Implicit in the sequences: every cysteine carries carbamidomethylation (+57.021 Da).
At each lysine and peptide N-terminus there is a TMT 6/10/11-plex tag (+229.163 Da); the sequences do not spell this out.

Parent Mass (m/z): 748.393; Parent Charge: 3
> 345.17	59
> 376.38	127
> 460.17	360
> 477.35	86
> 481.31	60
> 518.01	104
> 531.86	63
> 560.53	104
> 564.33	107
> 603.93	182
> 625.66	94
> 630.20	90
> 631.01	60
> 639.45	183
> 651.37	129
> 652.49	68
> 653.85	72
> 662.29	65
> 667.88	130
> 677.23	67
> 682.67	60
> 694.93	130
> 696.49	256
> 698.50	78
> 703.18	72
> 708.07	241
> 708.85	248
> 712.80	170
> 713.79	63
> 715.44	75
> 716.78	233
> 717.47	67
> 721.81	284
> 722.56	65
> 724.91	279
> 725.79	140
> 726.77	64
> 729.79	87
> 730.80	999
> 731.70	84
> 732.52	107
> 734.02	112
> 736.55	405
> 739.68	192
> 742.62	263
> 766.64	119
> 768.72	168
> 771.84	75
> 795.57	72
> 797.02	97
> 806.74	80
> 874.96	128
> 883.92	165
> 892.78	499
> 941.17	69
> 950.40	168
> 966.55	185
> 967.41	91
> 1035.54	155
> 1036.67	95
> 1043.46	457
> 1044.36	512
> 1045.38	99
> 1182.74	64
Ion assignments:
345.17 b1
376.38 y1
460.17 b2
477.35 y2
481.31 b5++
531.86 b6++
560.53 b7++
564.33 y3
603.93 b8++
639.45 b9++
651.37 y4
652.49 y4 iso1
667.88 b10++
696.49 b11++
724.91 b12++
742.62 precursor-H2O+++
768.72 b13++
795.57 y6
797.02 b14++
874.96 b16-H2O++
892.78 y16++
941.17 y17-H2O++
950.40 y17++
966.55 y9
967.41 y9 iso1
Matches:
1. DDKGSTGSAGGGSGSSTK [almost certain, 99%]
Calculated mass: 2242.1646 Da; Bond coverage: 15 of 17; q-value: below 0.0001; Measured neutral mass: 2242.157 Da; Residues whose order the peaks leave open: K3-S5

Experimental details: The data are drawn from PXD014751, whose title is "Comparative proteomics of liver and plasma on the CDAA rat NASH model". The sample was obtained from Rattus norvegicus. Sample details: strain: Han Wistar (RjHan:WI); time: 12 weeks on diet; diet: CDAA and CSAA animals mixed in one TMT plex. For digestion, trypsin was used. Fragmentation: CID; instrument: Orbitrap Fusion Lumos. The fragment scans are low resolution (about ±0.5 m/z).